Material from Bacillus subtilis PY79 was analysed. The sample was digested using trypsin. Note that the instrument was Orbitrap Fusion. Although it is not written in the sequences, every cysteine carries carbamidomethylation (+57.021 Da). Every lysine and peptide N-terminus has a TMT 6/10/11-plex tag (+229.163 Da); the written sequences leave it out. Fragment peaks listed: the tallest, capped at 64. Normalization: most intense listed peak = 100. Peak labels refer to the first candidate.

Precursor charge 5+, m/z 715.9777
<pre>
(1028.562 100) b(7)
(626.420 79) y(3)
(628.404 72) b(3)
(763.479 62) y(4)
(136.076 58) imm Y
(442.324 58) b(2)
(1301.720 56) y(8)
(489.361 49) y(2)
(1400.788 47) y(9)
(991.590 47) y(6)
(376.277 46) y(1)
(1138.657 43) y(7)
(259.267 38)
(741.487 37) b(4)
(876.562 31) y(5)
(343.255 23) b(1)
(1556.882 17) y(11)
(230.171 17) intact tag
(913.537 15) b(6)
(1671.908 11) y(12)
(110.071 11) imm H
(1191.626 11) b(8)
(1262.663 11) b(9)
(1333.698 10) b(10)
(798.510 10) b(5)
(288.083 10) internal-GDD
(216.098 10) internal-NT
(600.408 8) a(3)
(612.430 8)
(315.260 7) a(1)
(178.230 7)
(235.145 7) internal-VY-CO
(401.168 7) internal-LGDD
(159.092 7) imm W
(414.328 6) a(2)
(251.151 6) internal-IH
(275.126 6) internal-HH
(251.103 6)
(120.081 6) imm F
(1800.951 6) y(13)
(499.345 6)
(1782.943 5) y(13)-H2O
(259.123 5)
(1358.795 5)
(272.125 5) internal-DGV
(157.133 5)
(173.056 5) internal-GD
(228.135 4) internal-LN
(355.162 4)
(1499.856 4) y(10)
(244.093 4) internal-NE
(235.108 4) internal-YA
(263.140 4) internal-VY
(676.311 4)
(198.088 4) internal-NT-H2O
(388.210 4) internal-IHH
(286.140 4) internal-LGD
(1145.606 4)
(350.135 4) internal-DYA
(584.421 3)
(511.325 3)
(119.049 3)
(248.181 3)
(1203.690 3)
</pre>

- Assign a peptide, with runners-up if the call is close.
  LVWLGDDYAALNTNEDGVVYFN[Deamidated]IHHIK
ID confidence: 99%

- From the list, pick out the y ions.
  y1, y2, y3, y4, y5, y6, y7, y8, y9, y10, y11, y12 and y13.

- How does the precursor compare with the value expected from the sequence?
  We calculate m/z 715.9773, so the error is +0.5 ppm.